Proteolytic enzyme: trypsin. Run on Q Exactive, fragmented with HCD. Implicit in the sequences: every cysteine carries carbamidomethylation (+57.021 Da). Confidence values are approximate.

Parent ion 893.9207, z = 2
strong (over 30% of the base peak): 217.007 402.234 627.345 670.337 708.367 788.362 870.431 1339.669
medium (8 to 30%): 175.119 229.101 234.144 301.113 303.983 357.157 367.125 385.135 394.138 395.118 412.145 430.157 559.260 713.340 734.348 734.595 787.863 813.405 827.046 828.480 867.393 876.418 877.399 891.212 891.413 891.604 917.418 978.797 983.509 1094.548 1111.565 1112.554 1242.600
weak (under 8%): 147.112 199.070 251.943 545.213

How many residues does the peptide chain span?
A total of 18 residues.

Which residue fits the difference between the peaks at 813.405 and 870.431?
The residue mass of glycine (G) is 57.021, which matches the gap of 57.026.

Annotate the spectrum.
| m/z | ion |
|---|---|
| 147.112 | y1+ |
| 229.101 | internal PM |
| 234.144 | y2+ |
| 301.113 | b4-H2O+ |
| 357.157 | internal PMQ |
| 402.234 | y4+ |
| 430.157 | b5-H2O+ |
| 545.213 | b6+ |
| 627.345 | y6+ |
| 670.337 | y13++ |
| 813.405 | y8+ |
| 870.431 | y9+ |
| 917.418 | b9+ |
| 983.509 | y10+ |
| 1094.548 | y11-NH3+ |
| 1111.565 | y11+ |
| 1242.600 | y12+ |
| 1339.669 | y13+ |

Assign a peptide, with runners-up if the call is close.
1. GSSSEPMQLGGEPQPASK [0.99]

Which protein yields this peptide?
Protein transport protein sec16 (SEC16A, F1N6K7), residues 418 to 435.